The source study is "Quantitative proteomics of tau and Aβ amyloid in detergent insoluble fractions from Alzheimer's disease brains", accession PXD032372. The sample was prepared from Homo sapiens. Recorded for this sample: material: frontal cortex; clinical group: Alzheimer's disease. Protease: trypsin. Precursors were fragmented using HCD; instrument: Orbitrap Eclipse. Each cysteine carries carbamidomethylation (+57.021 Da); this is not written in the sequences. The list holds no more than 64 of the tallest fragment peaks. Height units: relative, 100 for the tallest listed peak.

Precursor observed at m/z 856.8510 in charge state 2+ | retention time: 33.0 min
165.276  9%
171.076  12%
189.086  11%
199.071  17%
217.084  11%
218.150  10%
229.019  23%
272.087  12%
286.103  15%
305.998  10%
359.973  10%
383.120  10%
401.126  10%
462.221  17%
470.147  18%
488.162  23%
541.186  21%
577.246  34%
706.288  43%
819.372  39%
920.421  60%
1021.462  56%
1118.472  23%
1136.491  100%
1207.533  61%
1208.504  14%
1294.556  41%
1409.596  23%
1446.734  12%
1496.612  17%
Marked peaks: y2+ +AK = 218.15, y4+ +ED = 462.22, y5+ +D = 577.25, y6+ +E = 706.29, y7+ +I = 819.37, y8+ +T = 920.42, y9+ +T = 1021.46, y10+ +N[Deamidated] = 1136.49, y11+ +A = 1207.53, y12+ +S = 1294.56, y13+ +D = 1409.60, y14+ +S = 1496.61, b2+ +ES = 217.08, y10-H2O+ = 1118.47, b2-H2O+ = 199.07, b3-H2O+ = 286.10, b4-H2O+ = 401.13, b5-H2O+ = 488.16, a2+ = 189.09
Top hit: ESSDSAN[Deamidated]TTIEDEDAK, probability 99%
PTMs: deamidation on N7 | Calculated monoisotopic mass: 1711.6908 Da | From protein: Calcium/calmodulin-dependent protein kinase type II subunit beta (CAMK2B, Q13554) | Measured neutral mass: 1711.687 Da